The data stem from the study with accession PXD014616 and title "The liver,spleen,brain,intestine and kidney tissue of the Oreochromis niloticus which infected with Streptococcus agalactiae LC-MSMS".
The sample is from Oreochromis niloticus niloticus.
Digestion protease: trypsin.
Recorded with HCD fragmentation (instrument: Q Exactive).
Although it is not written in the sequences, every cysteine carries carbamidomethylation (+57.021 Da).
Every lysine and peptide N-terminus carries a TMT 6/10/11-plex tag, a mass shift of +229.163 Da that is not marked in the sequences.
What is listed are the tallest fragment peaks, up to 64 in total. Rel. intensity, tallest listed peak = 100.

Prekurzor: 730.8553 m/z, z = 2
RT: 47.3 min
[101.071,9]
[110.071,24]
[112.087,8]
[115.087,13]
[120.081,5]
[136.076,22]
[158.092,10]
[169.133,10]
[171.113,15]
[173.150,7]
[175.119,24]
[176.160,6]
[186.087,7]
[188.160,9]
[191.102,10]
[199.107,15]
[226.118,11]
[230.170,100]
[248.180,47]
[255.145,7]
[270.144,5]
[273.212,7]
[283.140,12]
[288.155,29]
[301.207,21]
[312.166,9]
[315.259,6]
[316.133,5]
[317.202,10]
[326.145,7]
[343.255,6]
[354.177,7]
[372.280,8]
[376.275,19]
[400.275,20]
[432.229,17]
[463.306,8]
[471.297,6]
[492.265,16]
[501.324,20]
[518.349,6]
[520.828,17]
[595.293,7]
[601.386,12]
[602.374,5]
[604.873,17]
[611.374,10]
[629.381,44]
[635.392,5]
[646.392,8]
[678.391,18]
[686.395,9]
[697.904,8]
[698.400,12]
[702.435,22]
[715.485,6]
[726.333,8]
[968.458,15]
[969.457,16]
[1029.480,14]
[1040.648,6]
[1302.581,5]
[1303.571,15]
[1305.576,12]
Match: SDYMVGSYGPR [99%]
PTMs: only the fixed ones | Calculated mass: 1459.6969 Da | Precursor mass error: -0.6 ppm | Bonds covered: 6 of 10 | Protein: Rho GDP-dissociation inhibitor 1 (ARHGDIA, A0A669ESU4)
Marked peaks: imm. R-NH3 at 112.087 | imm. Y at 136.076 | y1-NH3 at 158.092 | y1 at 175.119 | tag ion at 230.170 | y2-NH3 at 255.145 | y3-NH3 at 312.166 | b1 at 317.202 | b2 at 432.229 | b3 at 595.293 | b4 at 726.333 | b7 at 969.457 | y9 at 1029.480